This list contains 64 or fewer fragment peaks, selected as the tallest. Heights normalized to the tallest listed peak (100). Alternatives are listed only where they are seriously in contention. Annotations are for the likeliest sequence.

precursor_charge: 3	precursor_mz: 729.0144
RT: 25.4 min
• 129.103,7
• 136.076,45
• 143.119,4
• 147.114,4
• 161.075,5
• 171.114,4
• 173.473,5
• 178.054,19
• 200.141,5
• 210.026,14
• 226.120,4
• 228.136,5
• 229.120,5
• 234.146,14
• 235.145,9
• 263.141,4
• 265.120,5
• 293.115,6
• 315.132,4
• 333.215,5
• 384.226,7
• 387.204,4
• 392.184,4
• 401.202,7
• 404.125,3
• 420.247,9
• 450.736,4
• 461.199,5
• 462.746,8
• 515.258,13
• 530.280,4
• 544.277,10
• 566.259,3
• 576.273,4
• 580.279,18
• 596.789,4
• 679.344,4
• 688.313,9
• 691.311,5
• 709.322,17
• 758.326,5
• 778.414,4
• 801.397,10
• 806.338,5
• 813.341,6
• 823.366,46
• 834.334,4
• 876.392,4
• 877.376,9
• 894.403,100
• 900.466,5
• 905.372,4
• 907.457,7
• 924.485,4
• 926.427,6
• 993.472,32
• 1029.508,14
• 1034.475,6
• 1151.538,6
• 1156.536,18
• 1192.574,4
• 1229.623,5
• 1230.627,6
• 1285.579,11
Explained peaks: 894.403 [y8] | 823.366 [y7] | 136.076 [imm(Y)] | 993.472 [y9] | 580.279 [y5] | 1156.536 [y10] | 709.322 [y6] | 234.146 [y2] | 1029.508 [b8] | 515.258 [b8++] | 1285.579 [y11] | 801.397 [b6] | 877.376 [y8-NH3] | 420.247 [y4] | 688.313 [b5] | 235.145 [internal YV-CO] | 129.103 [y1-H2O] | 401.202 [b6++] | 293.115 [internal EY] | 229.120 [internal VE] | 900.466 [b7] | 265.120 [internal EY-CO] | 806.338 [y7-NH3] | 161.075 [a1] | 691.311 [y6-H2O] | 333.215 [y3] | 450.736 [b7++] | 1192.574 [b9] | 147.114 [y1] | 171.114 [internal VA] | 263.141 [internal YV] | 143.119 [internal VA-CO] | 315.132 [internal ANE] | 596.789 [b9++] | 392.184 [internal VEY] | 876.392 [y8-H2O] | 404.125 [internal NEC[Carbamidomethyl]]
Peptide call: [Carbamidomethyl]-MNKQELVEYVANEC[Carbamidomethyl]SVSK (45%); alternatively M[Carbamidomethyl]NKQELVEYVANEC[Carbamidomethyl]SVSK (5%); alternatively MNK[Carbamidomethyl]QELVEYVANEC[Carbamidomethyl]SVSK (5%); alternatively MNKQE[Carbamidomethyl]LVEYVANEC[Carbamidomethyl]SVSK (5%); alternatively something else (40%)
The site of the modification is ambiguous.
Precursor neutral mass: 2184.021 Da

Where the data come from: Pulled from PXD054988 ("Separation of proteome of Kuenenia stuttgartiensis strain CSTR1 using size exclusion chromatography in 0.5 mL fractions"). Organism of origin: Candidatus Kuenenia stuttgartensis. The sample: run type: fraction series; strain: CSTR1; material: cell extract; extract: size exclusion fraction F4 (0.5 mL); fraction: F4. Proteins were digested with trypsin. MS/MS on Orbitrap Fusion, fragmentation by HCD.